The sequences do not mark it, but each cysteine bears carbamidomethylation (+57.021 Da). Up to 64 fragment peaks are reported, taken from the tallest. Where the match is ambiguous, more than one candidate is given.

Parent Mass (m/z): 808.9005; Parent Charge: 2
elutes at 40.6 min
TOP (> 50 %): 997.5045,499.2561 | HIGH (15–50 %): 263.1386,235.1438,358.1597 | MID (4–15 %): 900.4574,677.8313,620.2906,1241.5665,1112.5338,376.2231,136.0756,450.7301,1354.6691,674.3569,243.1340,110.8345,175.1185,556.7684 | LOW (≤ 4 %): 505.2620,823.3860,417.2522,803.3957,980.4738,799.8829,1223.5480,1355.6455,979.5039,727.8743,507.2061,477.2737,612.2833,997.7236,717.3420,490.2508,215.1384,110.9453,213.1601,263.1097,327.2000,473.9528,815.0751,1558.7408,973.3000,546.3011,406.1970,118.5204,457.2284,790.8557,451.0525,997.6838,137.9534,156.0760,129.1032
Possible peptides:
  YVIEDPPEGAENKR (0.99)
Formula: C70H109N19O25 | Theoretical neutral mass: 1615.7842 Da | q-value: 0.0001 | Precursor neutral mass: 1615.786 Da
Explained peaks: 136.08 [Imm-Y], 175.12 [y1], 213.16 [int. VI], 215.14 [int. IE-CO], 235.14 [a2], 243.13 [int. IE], 263.14 [b2], 358.16 [int. IED], 376.22 [b3], 417.25 [y3], 450.73 [y8++], 457.23 [int. VIED], 477.27 [a4], 490.25 [y9-H2O++], 499.26 [y9++], 505.26 [b4], 546.30 [y4], 556.77 [y10++], 612.28 [y11-H2O++], 620.29 [b5], 674.36 [y6], 677.83 [y12++], 717.34 [b6], 803.40 [y7], 900.46 [y8], 979.50 [y9-H2O], 980.47 [y9-NH3], 997.50 [y9], 1112.53 [y10], 1241.57 [y11], 1354.67 [y12]

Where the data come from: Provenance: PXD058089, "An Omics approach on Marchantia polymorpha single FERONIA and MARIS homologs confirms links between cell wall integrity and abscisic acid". Source organism: Marchantia polymorpha. Experimental condition: run type: fraction series; material: thallus with rhizoids; pooled conditions: Tak-1, Tak-2, Mpfer-1, Mpmri-1; extract: strong cation exchange fractionation; fraction: SCX fraction 7. Peptides were generated by digestion with trypsin. The instrument was Q Exactive Plus, and the fragmentation method was HCD.